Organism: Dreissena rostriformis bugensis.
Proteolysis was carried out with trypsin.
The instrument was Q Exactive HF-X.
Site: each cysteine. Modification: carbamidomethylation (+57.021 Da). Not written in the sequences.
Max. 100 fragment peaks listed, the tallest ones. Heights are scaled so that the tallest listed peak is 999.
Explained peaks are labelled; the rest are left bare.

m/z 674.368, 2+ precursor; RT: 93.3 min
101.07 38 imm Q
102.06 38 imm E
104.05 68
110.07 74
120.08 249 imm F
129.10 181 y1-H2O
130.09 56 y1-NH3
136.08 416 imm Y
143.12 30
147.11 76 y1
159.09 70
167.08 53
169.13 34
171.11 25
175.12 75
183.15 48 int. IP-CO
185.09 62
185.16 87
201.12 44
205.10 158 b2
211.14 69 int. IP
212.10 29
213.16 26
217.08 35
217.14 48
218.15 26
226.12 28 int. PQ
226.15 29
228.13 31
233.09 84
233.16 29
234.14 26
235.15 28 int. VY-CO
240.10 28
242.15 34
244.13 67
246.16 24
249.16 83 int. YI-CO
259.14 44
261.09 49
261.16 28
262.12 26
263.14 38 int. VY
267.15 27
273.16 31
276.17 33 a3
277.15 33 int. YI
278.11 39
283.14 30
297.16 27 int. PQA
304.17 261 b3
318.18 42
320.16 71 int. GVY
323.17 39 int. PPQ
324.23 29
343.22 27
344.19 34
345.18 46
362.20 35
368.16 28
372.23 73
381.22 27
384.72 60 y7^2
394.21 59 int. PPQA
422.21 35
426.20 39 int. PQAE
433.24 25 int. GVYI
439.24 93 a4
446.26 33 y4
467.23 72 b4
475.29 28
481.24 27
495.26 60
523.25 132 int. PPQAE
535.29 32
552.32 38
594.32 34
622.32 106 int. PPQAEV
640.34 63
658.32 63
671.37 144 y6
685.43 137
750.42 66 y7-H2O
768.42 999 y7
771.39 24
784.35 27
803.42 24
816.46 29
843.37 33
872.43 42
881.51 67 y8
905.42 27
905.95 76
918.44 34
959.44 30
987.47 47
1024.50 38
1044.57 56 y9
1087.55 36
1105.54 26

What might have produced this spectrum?
FGVYIPPQAEVK, secure, 99%

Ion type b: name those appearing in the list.
b2, b3 and b4.

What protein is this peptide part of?
S-formylglutathione hydrolase (DPMN_143380, A0A9D4JJM2, Dreissena polymorpha), residues 62 to 73.

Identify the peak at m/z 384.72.
m/z 384.72 corresponds to y7^2, i.e. the last 7 residues (PPQAEVK), charge 2+.